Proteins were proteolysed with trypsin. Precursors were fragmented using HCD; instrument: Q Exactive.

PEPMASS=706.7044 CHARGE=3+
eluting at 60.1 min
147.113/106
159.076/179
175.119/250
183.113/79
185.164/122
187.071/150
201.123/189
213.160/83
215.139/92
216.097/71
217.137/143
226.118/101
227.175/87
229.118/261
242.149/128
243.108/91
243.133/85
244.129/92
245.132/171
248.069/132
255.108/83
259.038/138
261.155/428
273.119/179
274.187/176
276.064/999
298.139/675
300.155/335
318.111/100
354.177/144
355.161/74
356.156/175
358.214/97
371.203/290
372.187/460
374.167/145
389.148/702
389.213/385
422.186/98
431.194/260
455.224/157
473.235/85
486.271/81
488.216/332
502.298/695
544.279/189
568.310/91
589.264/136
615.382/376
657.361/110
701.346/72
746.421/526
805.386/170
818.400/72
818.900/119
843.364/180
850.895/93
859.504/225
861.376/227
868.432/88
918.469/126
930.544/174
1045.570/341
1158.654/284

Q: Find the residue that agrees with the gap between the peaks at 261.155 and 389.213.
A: The difference is 128.058, which corresponds to glutamine (Q), residue mass 128.059.

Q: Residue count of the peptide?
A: 19 residues long.

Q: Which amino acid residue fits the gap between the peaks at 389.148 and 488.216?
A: The step is 99.068; valine (V) has residue mass 99.068 and matches it.

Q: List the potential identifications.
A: DC[Carbamidomethyl]LVTGNTVIDALMIIQNK
Confidence in the match: very strong, 99%
Close rivals: none

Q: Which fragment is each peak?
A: [(147.113, "y1"), (261.155, "y2"), (389.213, "y3"), (502.298, "y4"), (615.382, "y5"), (746.421, "y6"), (859.504, "y7"), (930.544, "y8"), (1045.570, "y9"), (1158.654, "y10"), (276.064, "b2"), (389.148, "b3"), (488.216, "b4"), (589.264, "b5"), (861.376, "b8"), (244.129, "y2-NH3"), (371.203, "y3-H2O"), (372.187, "y3-NH3"), (843.364, "b8-H2O"), (248.069, "a2"), (159.076, "int TG"), (183.113, "int VT-H2O"), (185.164, "int LV-CO"), (187.071, "int DA"), (201.123, "int VT"), (213.160, "int LV"), (216.097, "int NT"), (217.137, "int LM-CO"), (227.175, "int II"), (229.118, "int ID"), (242.149, "int IQ"), (243.108, "int QN"), (245.132, "int LM"), (255.108, "int TGN-H2O"), (273.119, "int TGN"), (300.155, "int IDA"), (358.214, "int LMI"), (374.167, "int TGNT"), (431.194, "int DALM"), (486.271, "int MIIQ")]